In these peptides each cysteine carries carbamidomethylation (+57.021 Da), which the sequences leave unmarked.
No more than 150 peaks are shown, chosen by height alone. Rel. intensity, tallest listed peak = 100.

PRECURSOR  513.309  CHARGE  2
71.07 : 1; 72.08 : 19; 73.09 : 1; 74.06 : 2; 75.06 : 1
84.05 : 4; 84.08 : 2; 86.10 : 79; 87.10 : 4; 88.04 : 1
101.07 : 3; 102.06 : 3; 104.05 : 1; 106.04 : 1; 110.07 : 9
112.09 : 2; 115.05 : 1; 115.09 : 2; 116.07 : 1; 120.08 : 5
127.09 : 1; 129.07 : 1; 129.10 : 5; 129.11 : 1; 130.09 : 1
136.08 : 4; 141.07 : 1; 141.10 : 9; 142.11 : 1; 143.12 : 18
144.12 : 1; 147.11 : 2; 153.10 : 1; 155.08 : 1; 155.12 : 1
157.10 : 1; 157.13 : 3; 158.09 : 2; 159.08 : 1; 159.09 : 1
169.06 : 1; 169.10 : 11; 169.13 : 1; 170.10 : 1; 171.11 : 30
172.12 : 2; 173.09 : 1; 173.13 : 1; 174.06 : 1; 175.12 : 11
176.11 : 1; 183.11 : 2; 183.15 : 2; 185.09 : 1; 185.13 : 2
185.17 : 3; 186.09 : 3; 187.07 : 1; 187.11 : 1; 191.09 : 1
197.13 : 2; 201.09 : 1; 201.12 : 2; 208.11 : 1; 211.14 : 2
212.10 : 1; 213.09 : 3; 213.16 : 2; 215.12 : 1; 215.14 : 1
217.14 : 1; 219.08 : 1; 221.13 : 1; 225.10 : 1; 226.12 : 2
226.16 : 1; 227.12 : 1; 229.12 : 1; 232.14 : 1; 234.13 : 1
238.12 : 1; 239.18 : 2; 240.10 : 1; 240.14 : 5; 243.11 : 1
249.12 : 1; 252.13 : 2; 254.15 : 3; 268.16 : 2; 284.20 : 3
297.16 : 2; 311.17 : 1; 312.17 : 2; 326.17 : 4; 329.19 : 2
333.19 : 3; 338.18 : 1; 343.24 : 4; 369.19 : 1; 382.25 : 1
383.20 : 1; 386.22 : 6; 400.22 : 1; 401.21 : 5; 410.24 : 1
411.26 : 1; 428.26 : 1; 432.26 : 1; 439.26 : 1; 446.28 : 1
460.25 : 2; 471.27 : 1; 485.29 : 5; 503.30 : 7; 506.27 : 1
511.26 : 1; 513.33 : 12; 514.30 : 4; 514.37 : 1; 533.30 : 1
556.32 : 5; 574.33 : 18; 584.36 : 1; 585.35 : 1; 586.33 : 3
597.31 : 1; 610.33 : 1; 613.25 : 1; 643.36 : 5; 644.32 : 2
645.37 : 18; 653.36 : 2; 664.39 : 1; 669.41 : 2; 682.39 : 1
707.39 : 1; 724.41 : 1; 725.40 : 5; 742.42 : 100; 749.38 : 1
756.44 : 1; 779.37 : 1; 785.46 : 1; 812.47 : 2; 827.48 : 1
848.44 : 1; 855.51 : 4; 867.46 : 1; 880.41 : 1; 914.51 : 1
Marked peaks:
175.12,y_1 +R
333.19,y_3 +GT
446.28,y_4 +L
503.30,y_5 +G
574.33,y_6 +A
645.37,y_7 +A
742.42,y_8 +P
855.51,y_9 +I
428.26,y_9++
171.11,b_2 +AV
284.20,b_3 +I
158.09,y_1-NH3
485.29,y_5-H2O
556.32,y_6-H2O
724.41,y_8-H2O
725.40,y_8-NH3
153.10,b_2-H2O
143.12,a_2
101.07,internal-AG-CO
129.07,internal-AG
141.07,internal-GT-H2O
141.10,internal-PA-CO
159.08,internal-GT
169.10,internal-PA
183.15,internal-IP-CO
185.17,internal-VI-CO
211.14,internal-IP
213.16,internal-VI
240.14,internal-PAA
297.16,internal-PAAG
410.24,internal-PAAGL
72.08,imm(V)
74.06,imm(T)
86.10,imm(L/I)
112.09,imm(R-NH3)
129.11,imm(R)
73.09,imm(V) isotope
87.10,imm(L/I) isotope
142.11,internal-PA-CO isotope
144.12,a_2 isotope
170.10,internal-PA isotope
172.12,b_2 isotope
Candidate: AVIPAAGLGTR 99%
Monoisotopic mass: 1024.6029 Da; Intensity explained: 69%; Cleavages seen: 8 of 10; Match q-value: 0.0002; Protein match: UTP--glucose-1-phosphate uridylyltransferase (gtaB, A0ABY3Z6V7); Organism: Streptomyces rimosus

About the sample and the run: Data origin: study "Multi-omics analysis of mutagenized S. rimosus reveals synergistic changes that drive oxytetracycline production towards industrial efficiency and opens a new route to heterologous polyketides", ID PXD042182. Organism(s): Streptomyces rimosus subsp. rimosus. Conditions of this sample: material: cells. Proteins were cut into peptides with trypsin. Mass spectrometer: Q Exactive HF. Fragments with a clear isotope pattern were recalculated as singly charged ions.